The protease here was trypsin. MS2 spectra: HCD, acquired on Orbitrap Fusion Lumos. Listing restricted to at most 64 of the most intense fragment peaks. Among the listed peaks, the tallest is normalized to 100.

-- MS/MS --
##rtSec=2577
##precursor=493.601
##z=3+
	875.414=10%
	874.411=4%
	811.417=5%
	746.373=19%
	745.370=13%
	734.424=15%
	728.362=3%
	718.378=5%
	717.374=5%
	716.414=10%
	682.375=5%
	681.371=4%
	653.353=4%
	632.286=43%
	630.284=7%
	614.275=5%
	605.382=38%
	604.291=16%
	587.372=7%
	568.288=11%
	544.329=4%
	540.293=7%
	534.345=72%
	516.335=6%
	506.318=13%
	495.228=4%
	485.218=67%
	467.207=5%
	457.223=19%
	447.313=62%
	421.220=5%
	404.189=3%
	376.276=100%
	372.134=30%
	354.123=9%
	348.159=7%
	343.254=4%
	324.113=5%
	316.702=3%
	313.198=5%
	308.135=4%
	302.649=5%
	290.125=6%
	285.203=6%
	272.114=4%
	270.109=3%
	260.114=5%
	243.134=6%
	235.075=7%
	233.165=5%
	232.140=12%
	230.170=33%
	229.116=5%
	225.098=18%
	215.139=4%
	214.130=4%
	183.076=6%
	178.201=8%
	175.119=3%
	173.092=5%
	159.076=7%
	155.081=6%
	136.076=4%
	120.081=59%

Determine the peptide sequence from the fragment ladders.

The 3+ precursor at m/z 493.601 corresponds to a neutral mass of 1477.781 Da.

Here is the y series, read from the C-terminus and starting from water plus a proton (19.018):
y1 376.276: +357.258 = K(+229.16)
y2 447.313: +71.037 = A
y3 534.345: +87.032 = S
y4 605.382: +71.037 = A
y5 734.424: +129.042 = E
MH+ minus the last y ion: 744.36 = a gap that this step does not resolve

b ladder as read from the N-terminus, with a proton (1.007) as the base:
b2 225.098: +224.091 = possibly H + S (order not shown)
b3 372.134: +147.036 = M(+15.99)
b4 485.218: +113.084 = L/I
b5 632.286: +147.068 = F
b6 745.370: +113.084 = L/I
b7 874.411: +129.041 = E

These steps get as far as <224.091>M[+15.9949]LFLEASAK[+229.1629], leaving the gaps open. I and L are not distinguished.

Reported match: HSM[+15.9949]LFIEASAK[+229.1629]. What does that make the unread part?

- HS: calculated 224.091, observed 224.091
Calculated mass 1477.780 Da; observed 1477.781 Da.

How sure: confident
Peak labels: imm F at 120.081; internal AS at 159.076; internal IE-CO at 215.139; b2 at 225.098; cleaved tag at 230.170; internal SM[+15.9949] at 235.075; internal IE at 243.134; b3-CH4SO at 308.135; internal SM[+15.9949]L at 348.159; b3-H2O at 354.123; b3 at 372.134; y1 at 376.276; b4-CH4SO at 421.220; y2 at 447.313; a4 at 457.223; b4-H2O at 467.207; b4 at 485.218; internal SM[+15.9949]LF at 495.228; y3-H2O at 516.335; y3 at 534.345; b5-CH4SO at 568.288; y4-H2O at 587.372; a5 at 604.291; y4 at 605.382; b5-H2O at 614.275; b5 at 632.286; b6-CH4SO at 681.371; y5-H2O at 716.414; a6 at 717.374; y5 at 734.424; b6 at 745.370; b7 at 874.411